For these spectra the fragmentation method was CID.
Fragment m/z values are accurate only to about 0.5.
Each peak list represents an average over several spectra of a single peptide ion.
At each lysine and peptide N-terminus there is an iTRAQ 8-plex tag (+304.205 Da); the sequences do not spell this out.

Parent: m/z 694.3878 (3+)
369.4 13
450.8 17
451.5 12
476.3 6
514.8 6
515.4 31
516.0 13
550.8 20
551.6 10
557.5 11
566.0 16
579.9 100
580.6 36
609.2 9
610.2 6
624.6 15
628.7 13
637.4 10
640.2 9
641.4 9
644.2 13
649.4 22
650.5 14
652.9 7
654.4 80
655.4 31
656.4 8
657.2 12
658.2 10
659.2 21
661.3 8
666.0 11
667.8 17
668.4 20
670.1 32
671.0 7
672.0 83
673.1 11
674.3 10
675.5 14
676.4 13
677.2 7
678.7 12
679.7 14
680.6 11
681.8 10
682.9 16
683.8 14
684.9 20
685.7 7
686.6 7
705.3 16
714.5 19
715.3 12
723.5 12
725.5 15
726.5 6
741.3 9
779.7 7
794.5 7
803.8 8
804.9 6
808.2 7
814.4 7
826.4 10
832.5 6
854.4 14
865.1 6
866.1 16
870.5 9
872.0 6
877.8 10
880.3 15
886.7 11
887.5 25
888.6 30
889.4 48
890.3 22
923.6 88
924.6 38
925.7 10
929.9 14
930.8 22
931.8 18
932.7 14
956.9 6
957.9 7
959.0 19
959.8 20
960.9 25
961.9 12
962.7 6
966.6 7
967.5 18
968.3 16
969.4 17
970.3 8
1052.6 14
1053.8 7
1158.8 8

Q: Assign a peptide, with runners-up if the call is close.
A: KYEEPTAPPPSTR
Est. probability: 99%
Runners-up: none

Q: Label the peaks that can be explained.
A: 369.4 -> b1^2+, 450.8 -> b2^2+, 515.4 -> b3^2+, 557.5 -> y5, 579.9 -> b4^2+, 654.4 -> y6, 655.4 -> y6 M+1, 670.1 -> b6-18^2+, 714.5 -> b7^2+, 725.5 -> y7, 726.5 -> y7 M+1, 826.4 -> y8, 923.6 -> y9, 924.6 -> y9 M+1, 1052.6 -> y10, 1053.8 -> y10 M+1, 1158.8 -> b4